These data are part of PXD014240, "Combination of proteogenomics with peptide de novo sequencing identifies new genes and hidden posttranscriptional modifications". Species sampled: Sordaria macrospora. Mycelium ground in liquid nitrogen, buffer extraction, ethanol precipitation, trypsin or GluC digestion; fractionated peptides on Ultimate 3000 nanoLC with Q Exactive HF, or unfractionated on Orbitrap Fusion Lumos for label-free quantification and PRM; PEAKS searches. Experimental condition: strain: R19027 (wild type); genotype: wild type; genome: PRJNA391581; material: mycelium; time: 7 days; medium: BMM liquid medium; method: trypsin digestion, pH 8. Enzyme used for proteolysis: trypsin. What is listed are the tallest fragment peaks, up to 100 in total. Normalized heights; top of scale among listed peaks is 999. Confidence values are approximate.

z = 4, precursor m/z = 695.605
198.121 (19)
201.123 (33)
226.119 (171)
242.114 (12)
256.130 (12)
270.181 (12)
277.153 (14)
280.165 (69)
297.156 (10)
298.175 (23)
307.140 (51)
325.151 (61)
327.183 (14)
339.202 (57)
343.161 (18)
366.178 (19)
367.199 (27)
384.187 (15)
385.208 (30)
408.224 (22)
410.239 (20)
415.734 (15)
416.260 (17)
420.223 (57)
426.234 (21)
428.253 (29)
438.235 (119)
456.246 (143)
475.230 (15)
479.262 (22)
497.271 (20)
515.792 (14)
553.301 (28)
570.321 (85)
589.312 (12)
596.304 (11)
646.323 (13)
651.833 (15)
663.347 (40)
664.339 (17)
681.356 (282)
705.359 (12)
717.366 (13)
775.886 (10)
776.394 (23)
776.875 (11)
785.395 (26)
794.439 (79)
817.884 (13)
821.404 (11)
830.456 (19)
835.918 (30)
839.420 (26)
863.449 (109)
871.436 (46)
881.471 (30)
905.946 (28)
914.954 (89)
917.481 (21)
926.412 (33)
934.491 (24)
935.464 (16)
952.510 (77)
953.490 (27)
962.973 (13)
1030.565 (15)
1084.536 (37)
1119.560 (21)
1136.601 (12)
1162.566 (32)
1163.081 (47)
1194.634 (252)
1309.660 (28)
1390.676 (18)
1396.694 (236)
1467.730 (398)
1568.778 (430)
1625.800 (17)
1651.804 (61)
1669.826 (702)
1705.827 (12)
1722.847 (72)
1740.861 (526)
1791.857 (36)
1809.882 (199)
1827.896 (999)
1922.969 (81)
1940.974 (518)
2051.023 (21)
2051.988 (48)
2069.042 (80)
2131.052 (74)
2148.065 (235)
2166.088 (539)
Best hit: SAPSISAPQLSATTASDLEHNRELQR, probability 99%
Mods: none | Elemental formula: C115H191N37O43 | Explained intensity: 79% | Bonds covered: 17 of 25 | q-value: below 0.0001 | Source protein: Probable lysosomal cobalamin transporter (SMACR_04997, A0A8S9A7R9) | Protein positions: 233-258 | Order not shown by the fragments: S1-P3, S6-A7, L18-E19, N21-E23, L24-R26
Fragment matches:
201.12 SI internal
226.12 PQ internal
256.13 b3
280.17 PSI-H2O internal
297.16 APQ internal
298.18 PSI internal
325.15 b4-H2O
339.20 PQL internal
343.16 b4
384.19 SAPQ internal
385.21 PSIS internal
408.22 y6(2+)
410.24 APQL internal
416.26 y3
426.23 PQLS internal
428.25 a5
438.24 b5-H2O
456.25 b5
497.27 PQLSA internal
553.30 PSISAP internal
589.31 y9-NH3(2+)
596.30 b7-H2O
646.32 y10-H2O(2+)
775.89 y13-H2O(2+)
839.42 b9
934.49 b10-H2O
952.51 b10
1194.63 y9
1309.66 y10
1396.69 y11
1467.73 y12
1568.78 y13
1651.80 y14-H2O
1669.83 y14
1722.85 y15-H2O
1740.86 y15
1809.88 b19-H2O
1827.90 b19
1922.97 y17-H2O
1940.97 y17
2051.02 y18-H2O
2069.04 y18
2148.07 y19-H2O
2166.09 y19